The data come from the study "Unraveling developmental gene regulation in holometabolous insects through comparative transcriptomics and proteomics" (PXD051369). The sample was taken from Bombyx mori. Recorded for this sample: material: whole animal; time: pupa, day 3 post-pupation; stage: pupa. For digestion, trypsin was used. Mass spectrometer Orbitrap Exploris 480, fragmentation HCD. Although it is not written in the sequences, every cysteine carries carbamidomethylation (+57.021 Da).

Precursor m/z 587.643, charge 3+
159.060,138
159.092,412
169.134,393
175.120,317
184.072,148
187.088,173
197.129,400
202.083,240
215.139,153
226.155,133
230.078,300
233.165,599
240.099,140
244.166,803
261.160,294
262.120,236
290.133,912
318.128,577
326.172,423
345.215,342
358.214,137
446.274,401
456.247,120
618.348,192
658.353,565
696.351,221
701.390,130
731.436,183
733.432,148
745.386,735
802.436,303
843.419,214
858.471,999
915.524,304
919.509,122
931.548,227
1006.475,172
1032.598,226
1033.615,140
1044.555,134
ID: NDSQGNITSLIEDVKK
Estimated confidence: very likely
Modified residues: none; Share of listed intensity explained: 11%; Neutral mass: 1759.907 Da
Ions assigned:
- 202.083: a2
- 230.078: b2
- 618.348: y5
- 731.436: y6
- 931.548: y8
- 1032.598: y9